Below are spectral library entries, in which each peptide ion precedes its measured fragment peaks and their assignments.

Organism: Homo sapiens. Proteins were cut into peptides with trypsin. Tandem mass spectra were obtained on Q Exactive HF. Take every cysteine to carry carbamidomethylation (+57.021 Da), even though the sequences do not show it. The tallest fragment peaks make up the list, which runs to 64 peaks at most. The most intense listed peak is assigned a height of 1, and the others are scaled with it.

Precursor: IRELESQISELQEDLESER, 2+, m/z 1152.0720
158.0914[0.031] y1-17
160.3866[0.018]
175.1186[0.417] y1
208.4857[0.021]
234.1444[0.028]
243.1342[0.027] internal-EL
253.1656[0.167] b2-17
270.1928[0.100] b2
304.1616[0.029] y2
374.1682[0.079] y3-17
382.2100[0.103] b3-17
391.1920[0.315] y3
399.2365[0.043] b3
495.2902[0.029] b4-17
520.2391[0.035] y4
624.3302[0.031] b5-17
633.3181[1.000] y5
641.3598[0.250] b5
641.4579[0.019]
710.3856[0.030] b6-18
711.3694[0.026] b6-17
728.3961[0.026] b6
748.3458[0.165] y6
839.4351[0.029] b7-17
856.4364[0.027] b7
877.3881[0.032] y7
941.5475[0.051]
969.5431[0.115] b8
1005.4464[0.039] y8
1087.4906[0.023]
1118.5411[0.171] y9
1135.0728[0.027]
1137.0708[0.045]
1143.0769[0.166] prec-18^2
1143.5640[0.251] prec-17^2
1157.6216[0.037] a10
1185.6141[0.279] b10
1247.5754[0.034] y10
1298.7103[0.100] b11
1299.6926[0.040]
1334.6056[0.194] y11
1336.5854[0.026]
1426.7740[0.043] b12
1447.7068[0.120] y12
1555.7933[0.120] b13
1575.7446[0.050] y13
1662.7719[0.264] y14
1664.8199[0.027]
1670.8115[0.693] b14
1783.9270[0.035] b15
1791.8525[0.028] y15
1904.8961[0.083] y16
1912.9432[0.216] b16
1914.9293[0.044]
2033.9575[0.040] y17
2102.1135[0.038]
2129.0229[0.178] b18
2147.0637[0.038]
Confidence in the match: very strong

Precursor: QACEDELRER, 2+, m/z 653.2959
154.0963[0.021]
155.0809[0.089]
157.1077[0.031] y1-18
172.1078[0.106] a2
175.1185[0.541] y1
182.0919[0.069] b2-18
199.0704[0.064]
200.1026[0.090] b2
287.1769[0.033]
290.0782[0.033] internal-CE
304.1599[0.091] y2
338.1814[0.061]
343.1079[0.181] b3-17
351.6966[0.176] y5^2
360.1313[0.025] b3
405.1061[0.067] internal-CED
409.2111[0.034] y6^2
430.2149[0.018]
443.2365[0.105] y3-17
499.2270[0.020]
528.2696[0.025]
553.7495[0.068] y8^2
556.3169[0.094] y4-17
573.3467[0.084] y4
586.1887[0.081] b5-18
587.1843[0.031]
589.2700[0.031] y9^2
608.2898[0.032]
614.2729[0.030]
614.7820[0.021]
624.2946[0.033]
626.3013[0.098]
626.7654[0.018]
632.3053[0.030]
635.2775[0.085]
635.7768[0.114]
636.2820[0.149]
637.2722[0.022]
639.2772[0.018]
642.3528[0.030]
644.2908[0.418] prec-18^2
644.7844[1.000] prec-17^2
684.3788[0.019] y5-18
685.3611[0.087] y5-17
702.3882[0.149] y5
757.3815[0.019]
800.3834[0.156] y6-17
817.4120[0.033] y6
911.4157[0.028]
929.4274[0.092] y7-17
942.4097[0.018]
946.4523[0.026] y7
985.4100[0.022] b8-17
1046.4594[0.024]
1089.4645[0.137] y8-17
1103.4779[0.026] a9
1106.4802[0.021] y8
1107.5002[0.020]
1113.4513[0.033] b9-18
1114.4497[0.062] b9-17
1115.4678[0.021]
1131.4672[0.100] b9
1149.4845[0.033]
1160.4948[0.034] y9-17
Confidence in the match: very strong